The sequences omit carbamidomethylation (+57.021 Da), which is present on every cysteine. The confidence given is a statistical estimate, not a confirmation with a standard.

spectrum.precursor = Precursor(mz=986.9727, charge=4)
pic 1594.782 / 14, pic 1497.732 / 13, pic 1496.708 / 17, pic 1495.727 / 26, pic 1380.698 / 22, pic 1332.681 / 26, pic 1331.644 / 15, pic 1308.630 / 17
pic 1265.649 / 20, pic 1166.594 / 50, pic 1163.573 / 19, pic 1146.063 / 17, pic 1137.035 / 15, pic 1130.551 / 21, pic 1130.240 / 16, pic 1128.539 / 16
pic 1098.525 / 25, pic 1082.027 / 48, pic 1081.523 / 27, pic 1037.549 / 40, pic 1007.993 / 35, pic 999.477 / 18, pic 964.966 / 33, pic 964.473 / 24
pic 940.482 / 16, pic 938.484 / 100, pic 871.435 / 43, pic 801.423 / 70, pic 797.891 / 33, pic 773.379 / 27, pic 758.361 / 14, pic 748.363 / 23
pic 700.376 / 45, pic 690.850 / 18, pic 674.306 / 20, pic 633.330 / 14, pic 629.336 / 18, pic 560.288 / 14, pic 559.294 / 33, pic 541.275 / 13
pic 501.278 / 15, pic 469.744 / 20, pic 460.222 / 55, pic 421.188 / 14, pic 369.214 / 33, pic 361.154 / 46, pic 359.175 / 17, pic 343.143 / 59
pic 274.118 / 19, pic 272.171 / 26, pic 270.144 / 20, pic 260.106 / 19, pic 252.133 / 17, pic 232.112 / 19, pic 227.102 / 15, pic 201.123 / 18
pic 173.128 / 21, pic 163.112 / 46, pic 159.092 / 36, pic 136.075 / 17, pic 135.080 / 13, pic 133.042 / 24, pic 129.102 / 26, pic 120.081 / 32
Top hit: VTCVVVDVSEEEPDVQFSWFVNNVEVHTAQTQPR (confidence 90%)
Modifications: only the fixed ones
Calculated monoisotopic mass: 3943.8687 Da
Precursor error: -1.8 ppm
Matched intensity: 52%
Bond coverage: 14 of 33
Order taken from the database: V1-T2, V6-D7, V8-N23, T31-Q32, P33-R34
Ions assigned: 120.081 (imm(F)), 133.042 (imm(C(cam))), 159.092 (imm(W)), 173.128 (a2), 201.123 (b2), 227.102 (int(EP)), 232.112 (int(CV-CO)), 260.106 (int(CV)), 272.171 (y2), 274.118 (int(SW)), 343.143 (b3-H2O), 359.175 (int(CVV)), 361.154 (b3), 421.188 (int(FSW)), 460.222 (b4), 469.744 (y8(2+)), 501.278 (y4), 541.275 (b5-H2O), 559.294 (b5), 629.336 (y5), 633.330 (y11(2+)), 700.376 (y6), 773.379 (b7), 801.423 (y7), 938.484 (y8), 1037.549 (y9), 1166.594 (y10), 1265.649 (y11)

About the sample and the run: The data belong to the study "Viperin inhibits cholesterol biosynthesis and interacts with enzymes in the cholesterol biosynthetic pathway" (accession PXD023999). The material is from Homo sapiens. Recorded for this sample: strain: HEK293T; material: cells; genotype: 3x-FLAG-viperin overexpression; treatment: anti-FLAG pull-down; extract: anti-FLAG immunoprecipitation. Enzyme: trypsin. The peptide ions were fragmented by HCD; the mass spectrometer was Orbitrap Fusion.